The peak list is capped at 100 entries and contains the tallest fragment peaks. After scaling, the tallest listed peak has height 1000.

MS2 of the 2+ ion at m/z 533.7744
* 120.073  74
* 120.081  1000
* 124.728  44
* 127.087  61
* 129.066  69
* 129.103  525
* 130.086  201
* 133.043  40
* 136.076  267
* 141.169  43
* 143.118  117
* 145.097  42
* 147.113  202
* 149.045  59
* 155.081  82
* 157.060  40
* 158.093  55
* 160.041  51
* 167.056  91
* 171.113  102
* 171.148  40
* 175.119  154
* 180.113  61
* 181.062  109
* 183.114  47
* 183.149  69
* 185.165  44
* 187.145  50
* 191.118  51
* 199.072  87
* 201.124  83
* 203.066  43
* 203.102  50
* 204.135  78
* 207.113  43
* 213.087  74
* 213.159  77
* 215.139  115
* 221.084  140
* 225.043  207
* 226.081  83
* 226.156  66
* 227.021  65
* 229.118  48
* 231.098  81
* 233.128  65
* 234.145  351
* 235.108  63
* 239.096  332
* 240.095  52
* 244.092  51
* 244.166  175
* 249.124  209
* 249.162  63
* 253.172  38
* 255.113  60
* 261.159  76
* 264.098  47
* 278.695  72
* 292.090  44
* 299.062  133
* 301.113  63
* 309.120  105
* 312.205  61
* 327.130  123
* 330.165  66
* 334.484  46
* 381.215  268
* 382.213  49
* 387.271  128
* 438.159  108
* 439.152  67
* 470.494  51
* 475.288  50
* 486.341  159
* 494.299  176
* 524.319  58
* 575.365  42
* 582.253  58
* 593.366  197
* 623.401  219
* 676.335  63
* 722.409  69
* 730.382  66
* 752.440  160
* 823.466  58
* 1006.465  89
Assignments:
mz,ion
147.11,y1 +K
234.15,y2 +S
381.22,y3 +F
494.30,y4 +L
593.37,y5 +V
722.41,y6 +E
823.47,y7 +T
244.09,b2 +EN
129.10,y1-H2O
130.09,y1-NH3
226.08,b2-H2O
327.13,b3-H2O
330.17,int. TEV
120.08,imm F
Top candidate: ENTEVLFSK
Match confidence: 99%
Close rivals: none
Chemical formula: C47H75N11O17; Monoisotopic mass: 1065.5342 Da; Precursor mass error: +0.0 ppm; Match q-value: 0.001; Precursor neutral mass: 1065.534 Da; Stretches of unproven order: E1-N2

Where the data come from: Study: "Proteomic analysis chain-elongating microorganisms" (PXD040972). Sample conditions: organism: Clostridium kluyveri-dominated enrichment culture; material: cell pellet; medium: mineral medium. Proteins were subjected to digestion with trypsin. The peptide ions were fragmented by HCD; the mass spectrometer was Q Exactive.